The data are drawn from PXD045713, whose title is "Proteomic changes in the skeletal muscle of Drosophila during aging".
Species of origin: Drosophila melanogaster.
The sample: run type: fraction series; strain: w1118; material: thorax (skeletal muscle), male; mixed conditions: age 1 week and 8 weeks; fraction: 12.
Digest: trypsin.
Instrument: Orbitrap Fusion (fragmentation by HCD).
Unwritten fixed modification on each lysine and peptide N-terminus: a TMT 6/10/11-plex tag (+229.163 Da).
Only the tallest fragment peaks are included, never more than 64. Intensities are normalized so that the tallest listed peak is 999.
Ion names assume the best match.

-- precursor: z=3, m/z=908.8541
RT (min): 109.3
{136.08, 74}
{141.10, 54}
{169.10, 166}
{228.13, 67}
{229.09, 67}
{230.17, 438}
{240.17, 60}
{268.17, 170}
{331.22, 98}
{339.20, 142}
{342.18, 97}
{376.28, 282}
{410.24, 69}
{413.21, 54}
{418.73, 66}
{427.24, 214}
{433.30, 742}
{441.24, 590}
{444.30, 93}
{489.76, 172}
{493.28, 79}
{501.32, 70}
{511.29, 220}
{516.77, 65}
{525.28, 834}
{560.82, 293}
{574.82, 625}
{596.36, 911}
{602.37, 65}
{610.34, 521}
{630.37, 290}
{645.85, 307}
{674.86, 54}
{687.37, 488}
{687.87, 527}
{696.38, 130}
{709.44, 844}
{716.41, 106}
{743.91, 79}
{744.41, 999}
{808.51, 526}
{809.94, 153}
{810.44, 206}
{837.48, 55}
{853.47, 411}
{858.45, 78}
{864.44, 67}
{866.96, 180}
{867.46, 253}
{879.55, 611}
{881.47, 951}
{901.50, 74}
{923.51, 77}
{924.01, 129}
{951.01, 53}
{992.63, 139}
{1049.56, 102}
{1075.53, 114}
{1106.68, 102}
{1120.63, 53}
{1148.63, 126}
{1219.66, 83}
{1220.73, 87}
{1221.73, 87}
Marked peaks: 136.08: immonium Y, 141.10: int PA-CO, 169.10: int PA, 228.13: int LN, 229.09: int NN, 230.17: whole tag, 268.17: int PAV, 331.22: b1, 339.20: int PAVA, 342.18: int LNN, 376.28: y1, 410.24: int PAVAA, 413.21: int NNLA, 433.30: y2, 441.24: b6 2+, 444.30: b2, 489.76: b7 2+, 501.32: b3, 511.29: int PAVAAT, 516.77: b8-NH3 2+, 525.28: b8 2+, 574.82: b9 2+, 596.36: y3, 602.37: a4, 610.34: b10 2+, 630.37: b4, 645.85: b11 2+, 687.37: b12-H2O 2+, 687.87: b12-H2O 2+ isotope, 696.38: b12 2+, 709.44: y4, 716.41: a5, 743.91: b13-H2O 2+, 744.41: b5, 808.51: y5, 809.94: b14 2+, 810.44: b14 2+ isotope, 853.47: a6, 858.45: b15-NH3 2+, 864.44: b6-NH3, 866.96: b15 2+, 867.46: b15 2+ isotope, 879.55: y6, 881.47: b6, 923.51: b16 2+, 924.01: b16 2+ isotope, 992.63: y7, 1049.56: b8, 1106.68: y8, 1120.63: a9, 1148.63: b9, 1219.66: b10, 1220.73: y9, 1221.73: y9 isotope
Proposed peptides:
- TLGENHPAVAATLNNLAVLYGK (prob. 0.99)
Monoisotopic mass: 2723.5376 Da; Precursor mass error: +1.1 ppm; Intensity explained: 93%; Order not fixed by the main ion series: none